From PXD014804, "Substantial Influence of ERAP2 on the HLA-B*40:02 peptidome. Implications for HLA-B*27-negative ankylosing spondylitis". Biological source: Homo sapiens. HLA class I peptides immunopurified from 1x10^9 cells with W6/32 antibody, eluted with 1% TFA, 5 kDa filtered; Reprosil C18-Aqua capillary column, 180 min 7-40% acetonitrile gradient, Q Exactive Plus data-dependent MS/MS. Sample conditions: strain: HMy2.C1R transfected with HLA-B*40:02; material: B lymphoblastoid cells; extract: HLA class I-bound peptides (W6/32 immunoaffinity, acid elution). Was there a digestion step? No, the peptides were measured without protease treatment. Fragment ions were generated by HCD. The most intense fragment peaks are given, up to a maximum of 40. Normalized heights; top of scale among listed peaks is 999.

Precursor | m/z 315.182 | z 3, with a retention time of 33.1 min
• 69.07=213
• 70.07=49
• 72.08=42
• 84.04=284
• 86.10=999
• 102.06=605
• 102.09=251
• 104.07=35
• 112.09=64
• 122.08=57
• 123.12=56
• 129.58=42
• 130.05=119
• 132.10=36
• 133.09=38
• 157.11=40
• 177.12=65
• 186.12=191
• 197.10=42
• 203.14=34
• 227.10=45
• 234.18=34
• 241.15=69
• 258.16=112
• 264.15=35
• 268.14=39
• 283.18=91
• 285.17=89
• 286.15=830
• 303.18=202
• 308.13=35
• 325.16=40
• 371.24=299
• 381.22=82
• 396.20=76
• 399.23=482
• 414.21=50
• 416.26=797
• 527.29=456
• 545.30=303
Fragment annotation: Imm-L/I = 86.10 | b2 = 286.15 | y4 = 416.26 | Imm-E = 102.06 | b3 = 399.23 | y5-H2O = 527.29 | y5 = 545.30 | a3 = 371.24 | Imm-E-H2O = 84.04 | a2 = 258.16 | int GRA = 285.17 | b3-H2O = 381.22 | Imm-R-NH3 = 112.09 | int EGRA = 414.21 | b2-H2O = 268.14 | y1 = 132.10 | y5-H2O 2+ = 264.15 | y2 = 203.14
Ranking:
- REIEGRAI, probability 75%
- RELELRQ, probability 25%